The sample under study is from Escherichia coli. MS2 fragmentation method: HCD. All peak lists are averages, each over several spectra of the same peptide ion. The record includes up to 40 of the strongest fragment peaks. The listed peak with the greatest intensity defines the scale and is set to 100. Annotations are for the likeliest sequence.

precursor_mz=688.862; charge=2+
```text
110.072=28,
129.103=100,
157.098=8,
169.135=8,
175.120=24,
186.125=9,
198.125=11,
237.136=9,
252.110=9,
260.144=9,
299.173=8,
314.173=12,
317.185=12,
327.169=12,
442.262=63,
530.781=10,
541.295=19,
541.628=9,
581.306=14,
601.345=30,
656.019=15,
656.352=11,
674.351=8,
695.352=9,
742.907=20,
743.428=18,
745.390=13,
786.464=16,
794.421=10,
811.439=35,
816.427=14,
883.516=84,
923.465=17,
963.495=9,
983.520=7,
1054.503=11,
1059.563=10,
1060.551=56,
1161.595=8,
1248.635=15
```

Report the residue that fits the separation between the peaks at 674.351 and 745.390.
The gap is 71.039, which matches alanine (A), residue mass 71.037.

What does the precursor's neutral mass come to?
First m/z − 1.00728, then × 2: 1375.709 Da.

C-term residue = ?
That is arginine (R).

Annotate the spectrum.
ion	m/z
y1 +R	175.120
y6	674.351
y7 +A	745.390
y8 +A	816.427
y9 +F	963.495
y10 +P	1060.551
y10^2	530.781
y11 +T	1161.595
y11^2	581.306
y12 +S	1248.635
b3 +KST	317.185
b2-H2O	198.125
b3-H2O	299.173

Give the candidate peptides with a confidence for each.
KSTPFAAQ(+0.98)VAAER (confidence 99%)

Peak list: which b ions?
b3.

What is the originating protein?
Small ribosomal subunit protein uS11 (rpsK, P0A7R9), residues 57 to 69.

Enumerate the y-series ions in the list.
y1, y6, y7, y8, y9, y10, y11 and y12.

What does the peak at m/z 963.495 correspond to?
Peak at m/z 963.495, assigned y9: the last 9 residues (FAAQVAAER), charge 1+.